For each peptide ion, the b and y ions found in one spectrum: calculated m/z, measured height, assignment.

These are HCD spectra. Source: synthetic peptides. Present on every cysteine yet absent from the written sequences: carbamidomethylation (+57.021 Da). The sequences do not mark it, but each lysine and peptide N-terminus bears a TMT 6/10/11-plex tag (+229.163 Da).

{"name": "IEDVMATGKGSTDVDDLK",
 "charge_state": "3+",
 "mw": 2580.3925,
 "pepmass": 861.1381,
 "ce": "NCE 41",
 "peaks": {"343.254": [450, "b1"],"376.276": [589, "y1"],"472.297": [180, "b2"],"489.360": [649, "y2"],"587.324": [999, "b3"],"604.387": [350, "y3"],"686.392": [310, "b4"],"702.402": [90, "b9++"],"719.414": [80, "y4"],"817.433": [290, "b5"],"818.482": [240, "y5"],"847.472": [80, "y12++"],"882.466": [130, "b13++"],"882.991": [120, "y13++"],"888.470": [110, "b6"],"989.518": [120, "b7"],"1047.027": [60, "b16++"],"1178.610": [70, "y9"]}}

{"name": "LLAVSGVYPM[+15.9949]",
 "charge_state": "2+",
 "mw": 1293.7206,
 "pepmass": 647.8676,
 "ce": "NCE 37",
 "peaks": {"166.053": [310, "y1"],"263.106": [999, "y2"],"343.254": [110, "b1"],"426.169": [60, "y3"],"456.338": [120, "b2"],"527.375": [270, "b3"],"626.444": [220, "b4"],"713.476": [150, "b5"],"770.497": [599, "b6"],"869.566": [460, "b7"],"1032.629": [130, "b8"]}}

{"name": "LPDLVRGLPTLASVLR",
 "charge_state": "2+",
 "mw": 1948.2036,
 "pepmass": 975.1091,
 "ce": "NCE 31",
 "peaks": {"175.119": [310, "y1"],"288.203": [30, "y2"],"343.254": [250, "b1"],"387.271": [20, "y3"],"440.307": [10, "b2"],"474.303": [20, "y4"],"545.341": [20, "y5"],"555.334": [220, "b3"],"591.870": [10, "y11++"],"641.404": [10, "y12++"],"658.425": [20, "y6"],"668.418": [40, "b4"],"697.946": [999, "y13++"],"702.942": [20, "b11++"],"755.459": [10, "y14++"],"767.486": [40, "b5"],"781.977": [90, "b13++"],"803.986": [230, "y15++"],"831.511": [100, "b14++"],"856.525": [70, "y8"],"888.053": [170, "b15++"],"923.588": [90, "b6"],"969.609": [20, "y9"],"980.609": [10, "b7"],"1026.631": [170, "y10"],"1093.693": [40, "b8"],"1281.800": [10, "y12"],"1291.794": [10, "b10"],"1394.884": [80, "y13"],"1475.915": [20, "b12"],"1606.964": [30, "y15"],"1662.015": [20, "b14"],"1775.099": [110, "b15"]}}